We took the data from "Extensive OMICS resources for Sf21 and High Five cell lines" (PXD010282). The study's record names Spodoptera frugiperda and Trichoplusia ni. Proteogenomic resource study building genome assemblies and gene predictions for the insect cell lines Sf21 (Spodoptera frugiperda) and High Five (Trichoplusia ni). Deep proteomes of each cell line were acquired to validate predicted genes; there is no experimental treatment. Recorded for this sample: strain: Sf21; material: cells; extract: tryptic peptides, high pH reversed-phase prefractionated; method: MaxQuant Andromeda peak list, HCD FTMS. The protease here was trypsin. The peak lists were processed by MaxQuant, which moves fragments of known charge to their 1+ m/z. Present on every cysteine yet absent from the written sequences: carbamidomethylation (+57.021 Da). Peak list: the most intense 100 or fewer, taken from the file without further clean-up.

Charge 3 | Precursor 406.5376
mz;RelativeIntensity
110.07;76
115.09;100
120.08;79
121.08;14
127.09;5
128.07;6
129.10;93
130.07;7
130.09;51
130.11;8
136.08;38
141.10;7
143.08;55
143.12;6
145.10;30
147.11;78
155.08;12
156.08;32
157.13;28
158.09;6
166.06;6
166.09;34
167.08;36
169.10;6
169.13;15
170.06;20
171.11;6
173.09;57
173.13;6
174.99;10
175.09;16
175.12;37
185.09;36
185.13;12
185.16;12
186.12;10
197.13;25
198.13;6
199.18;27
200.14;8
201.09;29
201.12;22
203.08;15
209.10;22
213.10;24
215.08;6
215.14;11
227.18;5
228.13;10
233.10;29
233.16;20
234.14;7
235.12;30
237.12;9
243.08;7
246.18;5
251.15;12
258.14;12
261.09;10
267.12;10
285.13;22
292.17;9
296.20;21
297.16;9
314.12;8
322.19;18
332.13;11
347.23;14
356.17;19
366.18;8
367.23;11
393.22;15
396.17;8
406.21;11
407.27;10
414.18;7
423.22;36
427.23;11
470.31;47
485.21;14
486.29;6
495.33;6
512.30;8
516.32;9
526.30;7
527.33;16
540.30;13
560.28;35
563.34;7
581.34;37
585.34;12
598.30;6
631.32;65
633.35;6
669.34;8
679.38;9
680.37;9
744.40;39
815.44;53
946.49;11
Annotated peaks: imm. H 110.07; a2 115.09; imm. F 120.08; imm. F M+1 121.08; y1-H2O 129.10; y2-NH3++ 130.07; y1-NH3 130.09; y1-H2O M+1 130.11; b2 143.08; y1 147.11; y2-H2O 258.14; int AEM-H2O 314.12; int LAH 322.19; int AEM 332.13; int AHF 356.17; int ALAH 393.22; int HFE-H2O 396.17; int HFE 414.18; y3 423.22; int AHFE 485.21; y4 560.28; y5 631.32; y6 744.40; y7 815.44; y8 946.49
Peptide: AAEMALAHFEK (0.99)
Explained intensity: 44%; Bond coverage: 8 of 10; Source protein: Sperm-associated antigen 7 homolog (LOC118272548, A0A9R0D9B5); Position in protein: 130-140